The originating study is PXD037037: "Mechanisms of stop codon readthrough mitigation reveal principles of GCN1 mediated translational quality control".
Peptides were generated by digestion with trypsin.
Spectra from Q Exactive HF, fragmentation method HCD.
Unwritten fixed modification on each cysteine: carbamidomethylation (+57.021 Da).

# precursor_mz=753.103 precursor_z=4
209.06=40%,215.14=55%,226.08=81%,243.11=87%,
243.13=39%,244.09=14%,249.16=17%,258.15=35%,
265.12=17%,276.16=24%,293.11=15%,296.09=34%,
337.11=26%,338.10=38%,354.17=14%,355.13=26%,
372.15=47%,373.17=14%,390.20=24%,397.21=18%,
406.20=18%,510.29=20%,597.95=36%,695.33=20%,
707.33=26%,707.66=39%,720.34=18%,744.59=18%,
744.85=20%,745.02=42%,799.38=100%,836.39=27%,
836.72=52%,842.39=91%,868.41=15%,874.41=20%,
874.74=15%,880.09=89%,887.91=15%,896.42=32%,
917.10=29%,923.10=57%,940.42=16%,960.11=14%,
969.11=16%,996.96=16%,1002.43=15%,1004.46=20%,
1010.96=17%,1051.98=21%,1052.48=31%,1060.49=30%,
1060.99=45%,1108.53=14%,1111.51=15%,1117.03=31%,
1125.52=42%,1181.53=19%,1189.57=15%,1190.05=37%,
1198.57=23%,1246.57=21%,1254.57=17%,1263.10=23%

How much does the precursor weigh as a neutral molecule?
3008.383 Da = 4 × (m/z − 1.00728).

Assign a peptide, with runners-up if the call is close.
NQELEYIVNDMRDRLSEEEQQNEK
Posterior probability: 0.99

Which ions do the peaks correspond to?
y(2) (276.16), y(3) (390.20), y(11)^2+ (695.33), y(14)^2+ (896.42), y(14)^3+ (597.95), y(16)^2+ (1010.96), y(17)^2+ (1060.49), y(17)^3+ (707.33), y(18)^2+ (1117.03), y(18)^3+ (745.02), y(19)^2+ (1198.57), y(19)^3+ (799.38), y(20)^2+ (1263.10), y(20)^3+ (842.39), y(21)^3+ (880.09), y(22)^3+ (923.10), b(2) (243.11), b(3) (372.15), b(20)^2+ (1246.57), y(2)-18 (258.15), y(3)-17 (373.17), y(14)-17^2+ (887.91), y(16)-17^2+ (1002.43), y(17)-17^2+ (1051.98), y(18)-17^2+ (1108.53), y(19)-18^2+ (1189.57), y(19)-17^2+ (1190.05), y(20)-17^2+ (1254.57), b(2)-17 (226.08), b(3)-17 (355.13), b(12)-17^2+ (744.85), int EL-28 (215.14), int EL (243.13), int EY-28 (265.12), int EY (293.11), int LEY (406.20), y(17)^3+ 13C (707.66), y(17)-17^2+ 13C (1052.48), y(17)^2+ 13C (1060.99)

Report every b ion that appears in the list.
b2, b3 and b20.